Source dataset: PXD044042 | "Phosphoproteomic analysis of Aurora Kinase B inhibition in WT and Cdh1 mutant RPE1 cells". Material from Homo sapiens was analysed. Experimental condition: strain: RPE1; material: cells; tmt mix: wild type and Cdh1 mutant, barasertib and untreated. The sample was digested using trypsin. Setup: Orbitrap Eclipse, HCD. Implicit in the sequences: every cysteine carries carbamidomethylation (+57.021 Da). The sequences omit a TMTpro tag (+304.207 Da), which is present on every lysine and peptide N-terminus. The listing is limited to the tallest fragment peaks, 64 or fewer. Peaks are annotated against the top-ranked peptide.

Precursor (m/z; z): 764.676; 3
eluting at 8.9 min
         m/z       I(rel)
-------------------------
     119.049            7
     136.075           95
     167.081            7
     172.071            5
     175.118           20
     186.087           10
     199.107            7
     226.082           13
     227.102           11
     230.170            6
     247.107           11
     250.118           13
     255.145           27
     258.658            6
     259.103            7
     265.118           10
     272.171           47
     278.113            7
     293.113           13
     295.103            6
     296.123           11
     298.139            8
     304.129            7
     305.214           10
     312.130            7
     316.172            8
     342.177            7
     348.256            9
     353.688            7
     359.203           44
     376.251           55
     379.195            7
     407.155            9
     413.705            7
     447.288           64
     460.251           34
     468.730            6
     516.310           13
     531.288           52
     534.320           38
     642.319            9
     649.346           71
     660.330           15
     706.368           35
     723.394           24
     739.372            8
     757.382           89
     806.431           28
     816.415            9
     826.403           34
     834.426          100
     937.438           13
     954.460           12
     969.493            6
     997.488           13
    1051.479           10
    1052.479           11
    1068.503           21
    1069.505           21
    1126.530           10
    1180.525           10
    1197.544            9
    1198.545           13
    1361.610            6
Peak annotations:
* 175.118 = y1
* 272.171 = y2
* 359.203 = y3
* 460.251 = y4
* 531.288 = y5
* 660.330 = y6
* 757.382 = y7
* 379.195 = y7^2+
* 376.251 = b1
* 447.288 = b2
* 534.320 = b3
* 649.346 = b4
* 706.368 = b5
* 834.426 = b6
* 997.488 = b7
* 1126.530 = b8
* 255.145 = y2-17
* 342.177 = y3-17
* 642.319 = y6-18
* 739.372 = y7-18
* 826.403 = y8-98
* 413.705 = y8-98^2+
* 954.460 = y9-98
* 1068.503 = y10-98
* 1197.544 = y11-98
* 516.310 = b3-18
* 816.415 = b6-18
* 348.256 = a1
* 806.431 = a6
* 969.493 = a7
* 186.087 = GQ internal
* 199.107 = PE-28 internal
* 227.102 = PE internal
* 265.118 = YE-28 internal
* 293.113 = YE internal
* 298.139 = PEA internal
* 407.155 = YEN internal
* 136.075 = Y immonium
* 305.214 = whole tag
* 1069.505 = y10-98 isotope
* 1198.545 = y11-98 isotope
Top candidate: AASDGQYENQS(+79.97)PEATSPR
Confidence: almost certain, 99%
Other contenders: -
Calculated mass: 2291.0028 Da
Intensity explained: 84%
Cleavages seen: 15 of 17
Protein: Tensin-1 (TNS1, Q9HBL0)
Position in protein: 1022-1039
Protein's organism: Homo sapiens
Residues whose order the peaks leave open: N9-S11